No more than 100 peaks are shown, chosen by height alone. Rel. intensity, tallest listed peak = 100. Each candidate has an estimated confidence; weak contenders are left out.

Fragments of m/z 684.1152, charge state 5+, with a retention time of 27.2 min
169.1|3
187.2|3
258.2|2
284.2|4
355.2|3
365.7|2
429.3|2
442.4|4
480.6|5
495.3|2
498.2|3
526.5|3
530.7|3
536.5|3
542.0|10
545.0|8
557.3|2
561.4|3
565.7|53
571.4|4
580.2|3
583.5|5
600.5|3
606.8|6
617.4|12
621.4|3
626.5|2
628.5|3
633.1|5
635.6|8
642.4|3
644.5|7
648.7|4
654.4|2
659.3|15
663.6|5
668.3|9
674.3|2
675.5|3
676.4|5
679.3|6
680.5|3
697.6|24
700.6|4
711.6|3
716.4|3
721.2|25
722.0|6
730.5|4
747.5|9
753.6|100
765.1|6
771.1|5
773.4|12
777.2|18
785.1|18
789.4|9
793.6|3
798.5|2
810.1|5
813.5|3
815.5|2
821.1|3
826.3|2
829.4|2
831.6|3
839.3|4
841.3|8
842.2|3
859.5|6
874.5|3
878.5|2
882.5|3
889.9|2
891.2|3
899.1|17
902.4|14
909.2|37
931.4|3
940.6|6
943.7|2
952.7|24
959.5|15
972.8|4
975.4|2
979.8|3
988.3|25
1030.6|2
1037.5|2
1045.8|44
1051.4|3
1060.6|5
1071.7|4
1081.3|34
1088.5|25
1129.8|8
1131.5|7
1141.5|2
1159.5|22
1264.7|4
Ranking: {"LDRDGSEEGEAPADASPSRPDFEEEIGKQER": "99%"}
PTMs: none | Theoretical neutral mass: 3415.5400 Da | Mass error: -0.1 ppm | Bond coverage: 15 of 30 | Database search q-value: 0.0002 | Precursor neutral mass: 3415.540 Da | Residues whose order the peaks leave open: L1-G5, S6-E7, P17-D21, F22-E24, G27-R31
Annotation: 557.3 = b(5), 617.4 = y(5), 659.3 = y(17)^3, 697.6 = y(18)^3, 721.2 = y(19)^3, 730.5 = y(6), 753.6 = y(20)^3, 773.4 = b(7), 777.2 = y(21)^3, 859.5 = y(7), 902.4 = b(8), 909.2 = y(15)^2, 952.7 = y(16)^2, 959.5 = b(9), 988.3 = y(17)^2, 1045.8 = y(18)^2, 1081.3 = y(19)^2, 1088.5 = b(10), 1129.8 = y(20)^2, 1159.5 = b(11), 1264.7 = y(10)

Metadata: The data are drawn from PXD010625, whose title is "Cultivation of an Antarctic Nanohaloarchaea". Experimental condition: run type: fraction series; organism: Candidatus Nanohaloarchaeum antarcticus with Halorubrum lacusprofundi (enrichment co-culture); material: cells (whole cell protein extract); extract: SDS-PAGE gel slice, in-gel trypsin digest; fraction: gel slice 95-175 kDa. Digestion of the proteins employed trypsin. The data come from Orbitrap Fusion Lumos. MS2 resolution: low (0.5 m/z tolerance).